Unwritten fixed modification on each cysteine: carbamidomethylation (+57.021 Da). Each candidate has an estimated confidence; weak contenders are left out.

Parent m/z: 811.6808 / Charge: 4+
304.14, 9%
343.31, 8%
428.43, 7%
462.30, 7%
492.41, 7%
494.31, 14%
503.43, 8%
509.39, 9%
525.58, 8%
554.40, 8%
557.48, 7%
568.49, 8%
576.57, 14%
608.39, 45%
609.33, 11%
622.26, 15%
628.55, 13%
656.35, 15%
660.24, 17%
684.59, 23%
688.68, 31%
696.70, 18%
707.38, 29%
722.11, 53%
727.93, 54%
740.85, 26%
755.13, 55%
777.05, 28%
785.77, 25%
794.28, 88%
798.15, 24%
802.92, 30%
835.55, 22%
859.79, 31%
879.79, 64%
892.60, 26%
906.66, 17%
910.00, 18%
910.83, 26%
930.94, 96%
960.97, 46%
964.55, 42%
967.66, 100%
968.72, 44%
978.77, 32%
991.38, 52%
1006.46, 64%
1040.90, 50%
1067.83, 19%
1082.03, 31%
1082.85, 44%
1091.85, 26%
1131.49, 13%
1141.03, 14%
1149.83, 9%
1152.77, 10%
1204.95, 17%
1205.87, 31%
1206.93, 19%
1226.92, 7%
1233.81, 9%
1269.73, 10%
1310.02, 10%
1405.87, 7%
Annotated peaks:
- y4+, 494.31
- y5+ +N, 608.39
- y6+ +V, 707.38
- y7+ +Q, 835.55
- y8+ +E, 964.55
- b6+, 525.58
- b14++, 684.59
- b15++ +L, 740.85
- b19++, 991.38
- b20++ +V, 1040.90
- b22++ +TV, 1141.03
- b25-H2O++, 1310.02
- y5+ isotope, 609.33
Putative peptide: VPVATGSLTELTVVLEKQDVTVEQVNEAM(ox)K, fairly high
Elemental formula: C140H239N35O50S
Monoisotopic mass: 3242.6956 Da
Mass error: -0.5 ppm
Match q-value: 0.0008
Stretches of unproven order: V1-G6, S7-V14, E16-D19, T21-V22, E27-K30

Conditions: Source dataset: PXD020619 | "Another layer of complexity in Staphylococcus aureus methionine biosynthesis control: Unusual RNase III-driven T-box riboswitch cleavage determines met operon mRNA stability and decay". The sample was obtained from Staphylococcus aureus subsp. aureus str. Newman. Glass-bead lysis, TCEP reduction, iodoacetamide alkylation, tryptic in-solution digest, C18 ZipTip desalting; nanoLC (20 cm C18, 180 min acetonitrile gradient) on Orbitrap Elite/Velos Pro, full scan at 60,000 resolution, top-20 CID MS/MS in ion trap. Experimental condition: strain: Newman; material: cells; medium: chemically defined medium without methionine; treatment: methionine addition after methionine deprivation; dose: 10 mM methionine. Cleaved with trypsin. Fragment m/z values are accurate only to about 0.5.